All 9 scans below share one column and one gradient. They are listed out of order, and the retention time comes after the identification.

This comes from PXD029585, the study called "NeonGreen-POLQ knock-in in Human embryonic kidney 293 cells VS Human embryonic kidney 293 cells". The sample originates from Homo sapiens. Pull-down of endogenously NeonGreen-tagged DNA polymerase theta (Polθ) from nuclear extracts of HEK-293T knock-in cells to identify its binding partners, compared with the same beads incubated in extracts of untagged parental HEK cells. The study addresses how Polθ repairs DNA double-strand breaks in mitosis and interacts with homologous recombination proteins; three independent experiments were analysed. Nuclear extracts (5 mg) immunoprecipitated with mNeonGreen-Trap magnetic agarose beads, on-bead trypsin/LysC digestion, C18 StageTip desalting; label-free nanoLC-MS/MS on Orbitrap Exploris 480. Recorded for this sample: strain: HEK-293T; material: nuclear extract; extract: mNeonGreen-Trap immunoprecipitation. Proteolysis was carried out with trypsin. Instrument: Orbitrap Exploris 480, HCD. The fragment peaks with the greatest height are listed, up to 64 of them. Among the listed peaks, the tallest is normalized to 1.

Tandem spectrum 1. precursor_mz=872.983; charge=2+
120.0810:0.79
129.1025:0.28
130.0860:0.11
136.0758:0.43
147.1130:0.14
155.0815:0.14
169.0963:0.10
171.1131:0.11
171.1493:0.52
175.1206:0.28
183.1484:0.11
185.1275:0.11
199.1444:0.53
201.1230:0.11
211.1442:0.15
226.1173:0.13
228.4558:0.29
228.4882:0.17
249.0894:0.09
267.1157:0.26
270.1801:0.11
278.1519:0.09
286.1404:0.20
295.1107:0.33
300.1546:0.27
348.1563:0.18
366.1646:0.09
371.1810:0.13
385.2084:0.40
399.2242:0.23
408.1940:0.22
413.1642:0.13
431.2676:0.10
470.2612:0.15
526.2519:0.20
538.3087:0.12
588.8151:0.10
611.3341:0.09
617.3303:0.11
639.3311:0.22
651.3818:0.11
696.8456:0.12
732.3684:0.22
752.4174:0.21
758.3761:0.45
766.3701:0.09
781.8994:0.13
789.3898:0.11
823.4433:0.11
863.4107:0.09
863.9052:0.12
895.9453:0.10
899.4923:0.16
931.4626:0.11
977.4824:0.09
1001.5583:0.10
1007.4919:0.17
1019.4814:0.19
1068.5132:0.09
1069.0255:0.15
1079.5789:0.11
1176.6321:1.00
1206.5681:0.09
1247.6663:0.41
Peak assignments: 147.1130 y(1) +K, 278.1519 y(2) +M, 538.3087 y(4) +LF, 651.3818 y(5) +L, 1079.5789 y(9), 1176.6321 y(10) +P, 588.8151 y(10)^2, 1247.6663 y(11) +A, 823.4433 y(15)^2, 199.1444 b(2) +VV, 270.1801 b(3) +A, 385.2084 b(4) +D, 129.1025 y(1)-H2O, 130.0860 y(1)-NH3, 408.1940 y(3)-NH3, 171.1493 a(2), 226.1173 internal-APG, 286.1404 internal-VAD, 300.1546 internal-ADI, 399.2242 internal-VADI, 413.1642 internal-PGEE, 526.2519 internal-PGEEL, 639.3311 internal-PGEELL, 120.0810 F immonium
Best candidate: VVADIAPGEELLLFMK
Posterior probability: 0.99
Elution time: 96.5 minutes

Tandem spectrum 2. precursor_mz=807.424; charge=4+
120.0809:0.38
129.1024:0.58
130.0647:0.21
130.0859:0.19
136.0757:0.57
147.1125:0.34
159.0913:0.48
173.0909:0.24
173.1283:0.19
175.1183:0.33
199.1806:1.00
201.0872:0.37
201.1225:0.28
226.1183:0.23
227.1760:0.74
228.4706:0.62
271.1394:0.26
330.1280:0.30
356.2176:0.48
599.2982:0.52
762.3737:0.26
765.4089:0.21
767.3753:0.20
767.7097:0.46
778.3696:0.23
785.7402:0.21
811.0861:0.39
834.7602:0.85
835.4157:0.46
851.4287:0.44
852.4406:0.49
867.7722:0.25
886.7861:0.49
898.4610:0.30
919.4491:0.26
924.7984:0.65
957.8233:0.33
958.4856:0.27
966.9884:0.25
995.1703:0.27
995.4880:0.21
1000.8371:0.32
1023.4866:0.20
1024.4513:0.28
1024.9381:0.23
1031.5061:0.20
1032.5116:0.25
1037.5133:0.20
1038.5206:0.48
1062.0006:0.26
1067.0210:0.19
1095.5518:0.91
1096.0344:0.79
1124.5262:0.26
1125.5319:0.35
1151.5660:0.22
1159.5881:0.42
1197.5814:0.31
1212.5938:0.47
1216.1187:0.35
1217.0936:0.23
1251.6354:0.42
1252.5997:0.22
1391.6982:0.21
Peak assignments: 175.1183 y(1) +R, 765.4089 y(15)^2, 898.4610 y(17)^2 +HE, 966.9884 y(18)^2 +H, 1031.5061 y(19)^2 +E, 1067.0210 y(20)^2 +A, 1095.5518 y(21)^2 +G, 1159.5881 y(22)^2 +Q, 1216.1187 y(23)^2 +L, 811.0861 y(23)^3, 1251.6354 y(24)^2 +A, 834.7602 y(24)^3, 867.7722 y(25)^3 +V, 886.7861 y(26)^3 +G, 924.7984 y(27)^3 +N, 957.8233 y(28)^3 +V, 1000.8371 y(29)^3 +E, 1038.5206 y(30)^3 +L, 227.1760 b(2) +LL, 356.2176 b(3) +E, 958.4856 y(18)-NH3^2, 199.1806 a(2), 173.0909 internal-TA, 201.0872 internal-AE, 271.1394 internal-VNG
Best candidate: LLEVNGVALQGAEHHEAVEALRGAGTAVQMR
Posterior probability: 0.99
Elution time: 62.4 minutes

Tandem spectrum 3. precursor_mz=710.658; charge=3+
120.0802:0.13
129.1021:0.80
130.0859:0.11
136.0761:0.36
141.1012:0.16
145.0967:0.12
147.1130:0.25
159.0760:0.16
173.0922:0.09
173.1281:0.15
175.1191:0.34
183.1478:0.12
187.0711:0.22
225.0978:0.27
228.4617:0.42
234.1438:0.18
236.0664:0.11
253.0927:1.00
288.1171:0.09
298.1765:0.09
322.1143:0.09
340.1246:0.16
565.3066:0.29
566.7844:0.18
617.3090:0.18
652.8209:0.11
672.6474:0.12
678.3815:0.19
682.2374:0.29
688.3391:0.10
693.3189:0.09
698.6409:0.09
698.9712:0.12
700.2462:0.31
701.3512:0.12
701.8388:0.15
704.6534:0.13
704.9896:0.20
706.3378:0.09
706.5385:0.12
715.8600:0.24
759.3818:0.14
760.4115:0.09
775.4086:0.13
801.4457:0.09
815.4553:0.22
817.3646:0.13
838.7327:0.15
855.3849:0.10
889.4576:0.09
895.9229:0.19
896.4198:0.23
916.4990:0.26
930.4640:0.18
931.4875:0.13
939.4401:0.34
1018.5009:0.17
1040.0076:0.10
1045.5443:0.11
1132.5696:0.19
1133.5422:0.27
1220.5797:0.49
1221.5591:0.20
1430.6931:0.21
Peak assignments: 147.1130 y(1) +K, 234.1438 y(2) +S, 889.4576 y(7), 1018.5009 y(8) +E, 1133.5422 y(9) +D, 1220.5797 y(10) +S, 1430.6931 y(12) +PI, 715.8600 y(12)^2, 759.3818 y(13)^2 +S, 895.9229 y(16)^2 +GSE, 939.4401 y(17)^2 +S, 253.0927 b(2) +DH, 340.1246 b(3) +S, 700.2462 b(7), 129.1021 y(1)-H2O, 130.0859 y(1)-NH3, 173.0922 y(3)-NH3^2, 322.1143 b(3)-H2O, 682.2374 b(7)-H2O, 225.0978 a(2), 704.6534 p-H2O^3, 704.9896 p-NH3^3, 298.1765 internal-SPI, 896.4198 y(16)^2 isotope
Best candidate: DHSGSESPISDEEERLQSK
Posterior probability: 0.99
Elution time: 39.9 minutes

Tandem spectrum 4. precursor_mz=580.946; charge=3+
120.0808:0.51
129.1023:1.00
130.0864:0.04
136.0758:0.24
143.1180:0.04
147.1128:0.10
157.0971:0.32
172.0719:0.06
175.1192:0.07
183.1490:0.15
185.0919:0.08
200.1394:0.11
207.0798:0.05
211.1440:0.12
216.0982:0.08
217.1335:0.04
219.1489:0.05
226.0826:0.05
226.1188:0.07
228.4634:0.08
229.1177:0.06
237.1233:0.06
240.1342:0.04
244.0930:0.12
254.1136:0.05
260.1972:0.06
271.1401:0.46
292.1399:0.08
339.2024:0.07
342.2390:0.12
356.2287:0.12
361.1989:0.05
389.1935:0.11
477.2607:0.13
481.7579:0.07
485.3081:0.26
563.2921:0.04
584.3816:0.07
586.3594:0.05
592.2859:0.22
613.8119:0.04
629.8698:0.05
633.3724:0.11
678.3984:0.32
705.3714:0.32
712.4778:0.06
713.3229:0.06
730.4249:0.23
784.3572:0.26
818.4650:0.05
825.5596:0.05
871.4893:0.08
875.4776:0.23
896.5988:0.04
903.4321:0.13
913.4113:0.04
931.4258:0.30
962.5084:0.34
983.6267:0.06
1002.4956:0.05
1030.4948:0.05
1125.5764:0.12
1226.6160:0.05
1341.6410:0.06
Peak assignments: 147.1128 y(1) +K, 477.2607 y(4) +CAR, 592.2859 y(5) +D, 705.3714 y(6) +L, 875.4776 y(8) +GI, 962.5084 y(9) +S, 481.7579 y(9)^2, 1125.5764 y(10) +Y, 563.2921 y(10)^2, 1226.6160 y(11) +T, 613.8119 y(11)^2, 1341.6410 y(12) +D, 157.0971 b(2) +GV, 271.1401 b(3) +N, 130.0864 y(1)-NH3, 784.3572 y(14)-NH3^2, 254.1136 b(3)-NH3, 129.1023 a(2), 216.0982 internal-NE-CO, 226.0826 internal-NE-H2O, 229.1177 internal-LD, 244.0930 internal-NE, 136.0758 Y immonium
Best candidate: GVNEDTYSGILDCARK
Posterior probability: 0.99
Apparently also in the isolation window: VGNIPSSTSALKVPQLK (3+), giving 260.1972 y(2), 485.3081 y(4), 825.5596 y(7), 896.5988 y(8), 983.6267 y(9)
Elution time: 54.5 minutes

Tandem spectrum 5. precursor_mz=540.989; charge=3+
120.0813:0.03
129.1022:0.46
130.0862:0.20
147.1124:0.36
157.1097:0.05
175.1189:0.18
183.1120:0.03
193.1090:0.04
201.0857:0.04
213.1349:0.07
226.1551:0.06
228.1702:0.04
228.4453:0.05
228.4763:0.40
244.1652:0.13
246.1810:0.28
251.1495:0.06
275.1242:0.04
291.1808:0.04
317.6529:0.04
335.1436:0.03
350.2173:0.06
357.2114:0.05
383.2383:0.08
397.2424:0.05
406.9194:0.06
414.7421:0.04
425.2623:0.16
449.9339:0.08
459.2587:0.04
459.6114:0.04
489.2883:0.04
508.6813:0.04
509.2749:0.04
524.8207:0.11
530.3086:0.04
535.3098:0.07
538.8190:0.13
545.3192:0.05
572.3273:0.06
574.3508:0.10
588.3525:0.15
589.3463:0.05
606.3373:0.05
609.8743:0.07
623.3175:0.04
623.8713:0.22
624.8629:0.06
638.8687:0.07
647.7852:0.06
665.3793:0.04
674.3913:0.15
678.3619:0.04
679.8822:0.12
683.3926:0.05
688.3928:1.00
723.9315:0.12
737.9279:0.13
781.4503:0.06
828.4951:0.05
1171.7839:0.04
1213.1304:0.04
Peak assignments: 147.1124 y(1) +K, 246.1810 y(2) +V, 414.7421 y(8)^2, 665.3793 b(6), 397.2424 b(7)^2 +K, 489.2883 b(9)^2 +PS, 538.8190 b(10)^2 +V, 588.3525 b(11)^2 +V, 623.8713 b(12)^2 +A, 688.3928 b(13)^2 +E, 737.9279 b(14)^2 +V, 129.1022 y(1)-H2O, 130.0862 y(1)-NH3, 228.1702 y(2)-H2O, 357.2114 y(3)-H2O, 530.3086 b(10)-NH3^2, 679.8822 b(13)-NH3^2, 535.3098 p-NH3^3, 201.0857 internal-AE, 226.1551 internal-KP
Best candidate: RPRPSAKPSVVAEVK
Posterior probability: 0.99
Elution time: 21.9 minutes

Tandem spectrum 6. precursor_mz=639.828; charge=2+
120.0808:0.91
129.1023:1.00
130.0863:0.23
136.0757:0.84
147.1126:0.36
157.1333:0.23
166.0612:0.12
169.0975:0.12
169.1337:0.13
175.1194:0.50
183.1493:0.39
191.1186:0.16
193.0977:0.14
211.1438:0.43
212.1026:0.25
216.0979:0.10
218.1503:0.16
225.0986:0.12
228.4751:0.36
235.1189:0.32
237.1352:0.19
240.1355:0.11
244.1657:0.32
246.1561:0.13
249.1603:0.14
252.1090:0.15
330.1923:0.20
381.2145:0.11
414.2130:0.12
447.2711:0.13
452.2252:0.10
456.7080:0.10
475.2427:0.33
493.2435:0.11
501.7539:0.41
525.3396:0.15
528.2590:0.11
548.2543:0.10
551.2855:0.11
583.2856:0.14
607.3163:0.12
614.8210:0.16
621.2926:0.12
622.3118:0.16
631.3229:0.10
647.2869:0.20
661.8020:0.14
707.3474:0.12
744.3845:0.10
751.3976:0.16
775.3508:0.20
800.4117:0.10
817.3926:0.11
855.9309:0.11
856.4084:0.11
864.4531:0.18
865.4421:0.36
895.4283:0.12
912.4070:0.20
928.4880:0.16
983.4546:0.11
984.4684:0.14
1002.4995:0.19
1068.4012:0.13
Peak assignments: 147.1126 y(1) +K, 218.1503 y(2) +A, 381.2145 y(3) +Y, 751.3976 y(6) +LQE, 865.4421 y(7) +N, 1002.4995 y(8) +H, 501.7539 y(8)^2, 583.2856 y(9)^2 +Y, 414.2130 b(3) +LYH, 528.2590 b(4) +N, 129.1023 y(1)-H2O, 130.0863 y(1)-NH3, 621.2926 y(5)-NH3, 493.2435 y(8)-NH3^2, 249.1603 a(2), 136.0757 Y immonium
Best candidate: LYHNLQEYAK
Posterior probability: 0.99
Apparently also in the isolation window: HPLVPNQGDHSAHLPRPQQHFLPNQAHQGDHYR (6+), giving 175.1194 y(1), 235.1189 b(2), 447.2711 b(4), 475.2427 y(3), 647.2869 y(5), 775.3508 y(6), 912.4070 y(7)
Elution time: 35.1 minutes

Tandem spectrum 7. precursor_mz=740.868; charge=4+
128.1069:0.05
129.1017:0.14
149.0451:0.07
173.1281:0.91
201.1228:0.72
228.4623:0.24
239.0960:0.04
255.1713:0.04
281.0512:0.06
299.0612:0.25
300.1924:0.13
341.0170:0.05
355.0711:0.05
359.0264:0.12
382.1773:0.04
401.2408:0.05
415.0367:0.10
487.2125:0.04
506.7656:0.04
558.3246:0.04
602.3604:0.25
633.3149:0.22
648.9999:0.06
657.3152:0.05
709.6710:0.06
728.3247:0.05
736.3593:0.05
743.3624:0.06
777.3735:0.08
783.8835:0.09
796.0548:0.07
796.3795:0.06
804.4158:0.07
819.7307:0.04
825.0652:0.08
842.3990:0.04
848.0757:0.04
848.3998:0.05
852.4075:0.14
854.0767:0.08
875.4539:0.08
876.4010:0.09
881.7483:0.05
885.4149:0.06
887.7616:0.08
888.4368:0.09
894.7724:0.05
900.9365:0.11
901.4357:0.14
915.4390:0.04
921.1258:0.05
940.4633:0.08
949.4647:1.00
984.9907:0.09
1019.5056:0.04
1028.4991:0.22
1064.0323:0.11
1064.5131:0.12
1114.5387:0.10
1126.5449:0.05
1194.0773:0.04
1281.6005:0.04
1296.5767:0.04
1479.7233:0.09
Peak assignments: 602.3604 y(5), 804.4158 y(7) +SD, 875.4539 y(8) +A, 506.7656 y(9)^2 +H, 1126.5449 y(11) +GG, 1479.7233 y(15), 783.8835 y(16)^2 +S, 852.4075 y(17)^2 +H, 900.9365 y(18)^2 +P, 949.4647 y(19)^2 +P, 633.3149 y(19)^3, 984.9907 y(20)^2 +A, 1028.4991 y(21)^2 +S, 1064.0323 y(22)^2 +A, 709.6710 y(22)^3, 1114.5387 y(23)^2 +T, 743.3624 y(23)^3, 796.0548 y(25)^3 +GT, 825.0652 y(26)^3 +S, 854.0767 y(27)^3 +S, 887.7616 y(28)^3 +T, 201.1228 b(2) +SI, 300.1924 b(3) +V, 401.2408 b(4) +T, 129.1017 y(1)-H2O, 940.4633 y(19)-H2O^2, 1019.5056 y(21)-H2O^2, 173.1281 a(2), 736.3593 p-H2O^4, 901.4357 y(18)^2 isotope
Best candidate: SIVTSSGTTASAPPHSPGQAGGHASDTRPTK
Posterior probability: 0.99
Elution time: 26.6 minutes

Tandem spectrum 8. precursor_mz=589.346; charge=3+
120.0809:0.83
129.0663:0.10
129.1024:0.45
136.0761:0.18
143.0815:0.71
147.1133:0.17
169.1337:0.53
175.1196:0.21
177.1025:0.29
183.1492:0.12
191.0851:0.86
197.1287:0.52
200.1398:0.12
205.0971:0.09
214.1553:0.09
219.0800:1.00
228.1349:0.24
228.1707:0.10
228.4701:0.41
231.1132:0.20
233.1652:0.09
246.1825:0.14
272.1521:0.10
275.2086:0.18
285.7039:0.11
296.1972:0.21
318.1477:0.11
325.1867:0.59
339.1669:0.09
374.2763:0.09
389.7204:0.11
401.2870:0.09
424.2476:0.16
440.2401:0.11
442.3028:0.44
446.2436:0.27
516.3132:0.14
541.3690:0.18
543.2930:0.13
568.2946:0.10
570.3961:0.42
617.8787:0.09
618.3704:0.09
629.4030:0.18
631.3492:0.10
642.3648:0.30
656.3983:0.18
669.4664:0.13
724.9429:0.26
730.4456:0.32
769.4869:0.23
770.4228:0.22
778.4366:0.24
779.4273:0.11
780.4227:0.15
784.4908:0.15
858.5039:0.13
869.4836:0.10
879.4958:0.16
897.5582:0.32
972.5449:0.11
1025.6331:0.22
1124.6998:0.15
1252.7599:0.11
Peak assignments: 147.1133 y(1) +K, 246.1825 y(2) +V, 442.3028 y(4) +PV, 541.3690 y(5) +V, 656.3983 y(6) +D, 769.4869 y(7) +L, 446.2436 b(4), 543.2930 b(5) +P, 272.1521 b(5)^2, 642.3648 b(6) +V, 770.4228 b(7) +Q, 869.4836 b(8) +V, 129.1024 y(1)-H2O, 228.1707 y(2)-H2O
Best candidate: KSMVPVQVQLDVPVVK
Posterior probability: 0.99
Apparently also in the isolation window: GFNQTLDLIR (2+), giving 175.1196 y(1), 205.0971 b(2), 401.2870 y(3), 516.3132 y(4), 629.4030 y(5), 730.4456 y(6), 858.5039 y(7), 972.5449 y(8)
Elution time: 64.8 minutes

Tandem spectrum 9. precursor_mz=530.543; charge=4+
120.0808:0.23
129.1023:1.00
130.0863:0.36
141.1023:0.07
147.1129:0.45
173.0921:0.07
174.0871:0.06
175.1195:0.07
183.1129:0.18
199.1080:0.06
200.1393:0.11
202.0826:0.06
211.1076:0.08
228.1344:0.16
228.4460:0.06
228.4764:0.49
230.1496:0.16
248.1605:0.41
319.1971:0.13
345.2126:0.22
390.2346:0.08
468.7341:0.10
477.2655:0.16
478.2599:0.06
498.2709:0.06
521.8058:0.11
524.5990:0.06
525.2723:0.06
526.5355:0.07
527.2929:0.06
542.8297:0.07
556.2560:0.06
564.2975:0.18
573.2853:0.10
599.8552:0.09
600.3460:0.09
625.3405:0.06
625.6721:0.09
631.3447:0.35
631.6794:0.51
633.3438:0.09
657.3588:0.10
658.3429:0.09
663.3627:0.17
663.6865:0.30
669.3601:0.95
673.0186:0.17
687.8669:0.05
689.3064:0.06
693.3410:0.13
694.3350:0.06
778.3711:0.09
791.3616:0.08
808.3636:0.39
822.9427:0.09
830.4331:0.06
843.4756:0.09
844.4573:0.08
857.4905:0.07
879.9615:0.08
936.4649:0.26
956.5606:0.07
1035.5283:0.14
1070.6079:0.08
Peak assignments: 147.1129 y(1) +K, 248.1605 y(2) +T, 319.1971 y(3) +A, 390.2346 y(4) +A, 477.2655 y(5) +S, 564.2975 y(6) +S, 693.3410 y(7) +E, 808.3636 y(8) +D, 936.4649 y(9) +K, 468.7341 y(9)^2, 1035.5283 y(10) +V, 631.3447 y(17)^3, 669.3601 y(18)^3 +N, 228.1344 b(2) +IN, 843.4756 b(7), 956.5606 b(8) +L, 129.1023 y(1)-H2O, 130.0863 y(1)-NH3, 230.1496 y(2)-H2O, 573.2853 y(11)-H2O^2, 211.1076 b(2)-NH3, 200.1393 a(2), 173.0921 internal-AT, 174.0871 internal-NS-CO, 202.0826 internal-NS, 120.0808 F immonium, 631.6794 y(17)^3 isotope
Best candidate: INSFRKPLQVKDESSAATK
Posterior probability: 0.99
Elution time: 27.4 minutes